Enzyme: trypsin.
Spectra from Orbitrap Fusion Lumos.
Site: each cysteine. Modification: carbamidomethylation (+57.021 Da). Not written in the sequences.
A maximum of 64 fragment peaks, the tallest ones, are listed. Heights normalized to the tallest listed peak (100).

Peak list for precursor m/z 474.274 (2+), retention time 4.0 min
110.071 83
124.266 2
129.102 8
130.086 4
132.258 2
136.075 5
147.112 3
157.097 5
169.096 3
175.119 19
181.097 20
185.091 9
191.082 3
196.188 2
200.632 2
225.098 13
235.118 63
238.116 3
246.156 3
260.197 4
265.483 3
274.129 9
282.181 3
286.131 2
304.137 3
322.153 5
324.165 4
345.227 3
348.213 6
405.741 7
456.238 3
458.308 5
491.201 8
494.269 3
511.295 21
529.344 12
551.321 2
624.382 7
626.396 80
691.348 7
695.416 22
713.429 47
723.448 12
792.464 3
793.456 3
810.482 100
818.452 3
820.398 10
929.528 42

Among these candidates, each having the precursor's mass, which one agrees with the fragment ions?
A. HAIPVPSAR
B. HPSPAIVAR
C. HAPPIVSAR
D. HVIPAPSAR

B, sequence HPSPAIVAR. Matches (b and y ions) = 4 for A, 11 for B, 4 for C and 4 for D.

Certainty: 0.99
Matched peaks:
| m/z | ion |
|---|---|
| 110.07 | imm. H |
| 157.10 | int PS-CO |
| 169.10 | int PA |
| 175.12 | y1 |
| 185.09 | int PS |
| 235.12 | b2 |
| 246.16 | y2 |
| 282.18 | int PAI |
| 304.14 | b3-H2O |
| 322.15 | b3 |
| 345.23 | y3 |
| 348.21 | y7-H2O 2+ |
| 405.74 | y8 2+ |
| 458.31 | y4 |
| 529.34 | y5 |
| 626.40 | y6 |
| 695.42 | y7-H2O |
| 713.43 | y7 |
| 792.46 | y8-H2O |
| 793.46 | y8-NH3 |
| 810.48 | y8 |